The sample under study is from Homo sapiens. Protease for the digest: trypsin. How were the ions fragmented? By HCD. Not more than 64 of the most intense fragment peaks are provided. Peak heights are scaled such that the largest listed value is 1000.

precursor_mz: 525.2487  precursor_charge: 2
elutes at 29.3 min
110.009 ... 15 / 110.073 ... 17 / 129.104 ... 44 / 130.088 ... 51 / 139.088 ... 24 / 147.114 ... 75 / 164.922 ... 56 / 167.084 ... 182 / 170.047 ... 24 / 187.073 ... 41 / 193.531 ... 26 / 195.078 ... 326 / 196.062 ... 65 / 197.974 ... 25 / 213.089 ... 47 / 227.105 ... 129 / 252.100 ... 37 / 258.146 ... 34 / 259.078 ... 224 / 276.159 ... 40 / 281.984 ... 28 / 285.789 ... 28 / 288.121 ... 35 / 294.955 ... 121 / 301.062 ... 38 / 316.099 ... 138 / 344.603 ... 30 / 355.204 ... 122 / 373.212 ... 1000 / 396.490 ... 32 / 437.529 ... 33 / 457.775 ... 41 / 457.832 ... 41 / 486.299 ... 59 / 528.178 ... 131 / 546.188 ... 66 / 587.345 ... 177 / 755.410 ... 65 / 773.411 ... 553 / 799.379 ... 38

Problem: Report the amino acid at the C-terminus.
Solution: Lysine [K].

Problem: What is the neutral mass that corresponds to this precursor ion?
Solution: A neutral mass of 1048.483 Da follows from (m/z − 1.00728) × 2.

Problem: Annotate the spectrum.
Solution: {"y1-18": 129.104, "y1-17": 130.088, "y1": 147.114, "internal GE": 187.073, "b2-64": 213.089, "internal PE": 227.105, "y2-18": 258.146, "b2-18": 259.078, "y2": 276.159, "internal GET": 288.121, "b3-18": 316.099, "y3-18": 355.204, "y3": 373.212, "y4": 486.299, "b5-18": 546.188, "y5": 587.345, "y7": 773.411}

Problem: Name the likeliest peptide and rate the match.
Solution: EM(ox)GETLPEK
Assignment confidence: almost certain

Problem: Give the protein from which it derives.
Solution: Low affinity immunoglobulin gamma Fc region receptor II-b (FCGR2B, P31994), residues 263 to 271.